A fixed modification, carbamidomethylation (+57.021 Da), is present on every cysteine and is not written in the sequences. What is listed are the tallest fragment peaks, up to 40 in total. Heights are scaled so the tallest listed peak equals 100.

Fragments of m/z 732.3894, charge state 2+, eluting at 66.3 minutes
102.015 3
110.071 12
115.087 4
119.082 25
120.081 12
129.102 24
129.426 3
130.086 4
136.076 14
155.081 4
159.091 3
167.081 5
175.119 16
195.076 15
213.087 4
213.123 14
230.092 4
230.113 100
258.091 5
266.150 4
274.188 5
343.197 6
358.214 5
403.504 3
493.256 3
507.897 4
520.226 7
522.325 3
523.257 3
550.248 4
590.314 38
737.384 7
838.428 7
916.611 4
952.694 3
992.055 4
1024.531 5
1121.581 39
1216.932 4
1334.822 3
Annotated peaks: 493.256 y5, 590.314 y6, 737.384 y7, 838.428 y8, 1024.531 y10, 1121.581 y11, 230.113 b2, 343.197 b3, 129.102 y1-H2O, 130.086 y1-NH3, 213.087 b2-NH3, 120.081 immonium F
Top candidate: TQIPSVTFPSASTK, almost certain, 99%
Chemical formula: C65H106N16O22 | Monoisotopic mass: 1462.7668 Da | Precursor error: -1.7 ppm | Intensity explained: 58% | Taxon: Homo sapiens | Precursor neutral mass: 1462.764 Da

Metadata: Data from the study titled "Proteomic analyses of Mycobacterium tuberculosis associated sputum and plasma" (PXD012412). Species listed for the study: Mycobacterium tuberculosis and Homo sapiens. Proteomic survey of sputum and blood plasma from people with active tuberculosis, latent tuberculosis and healthy individuals, aiming to find biomarkers that distinguish infection outcomes. The sample: extract: FASP tryptic digest. enzyme=trypsin. Fragmentation was carried out by HCD, with Q Exactive as the instrument.